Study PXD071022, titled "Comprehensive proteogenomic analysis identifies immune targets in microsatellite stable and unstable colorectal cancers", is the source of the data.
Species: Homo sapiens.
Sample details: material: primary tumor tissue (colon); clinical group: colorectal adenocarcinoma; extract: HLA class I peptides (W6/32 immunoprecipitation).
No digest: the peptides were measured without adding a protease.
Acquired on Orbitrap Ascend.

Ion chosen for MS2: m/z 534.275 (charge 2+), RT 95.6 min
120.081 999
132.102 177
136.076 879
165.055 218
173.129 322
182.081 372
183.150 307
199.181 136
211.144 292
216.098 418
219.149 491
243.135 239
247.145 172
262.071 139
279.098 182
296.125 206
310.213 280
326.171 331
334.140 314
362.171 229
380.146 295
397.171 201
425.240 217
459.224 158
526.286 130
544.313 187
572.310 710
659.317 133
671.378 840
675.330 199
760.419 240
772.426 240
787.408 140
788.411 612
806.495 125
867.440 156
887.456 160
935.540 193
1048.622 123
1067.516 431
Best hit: FVDPLVTNY
Chance of being right: 99%
Formula: C51H74N10O15
Matched intensity: 66%
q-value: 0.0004
Matched peaks:
| m/z | ion |
|---|---|
| 182.081 | y1 |
| 296.125 | y2 |
| 397.171 | y3 |
| 247.145 | b2 |
| 362.171 | b3 |
| 459.224 | b4 |
| 572.310 | b5 |
| 671.378 | b6 |
| 772.426 | b7 |
| 279.098 | y2-NH3 |
| 380.146 | y3-NH3 |
| 219.149 | a2 |
| 544.313 | a5 |
| 183.150 | internal PL-CO |
| 211.144 | internal PL |
| 216.098 | internal TN |
| 310.213 | internal PLV |
| 326.171 | internal DPL |
| 425.240 | internal VDPL |
| 120.081 | imm(F) |
| 136.076 | imm(Y) |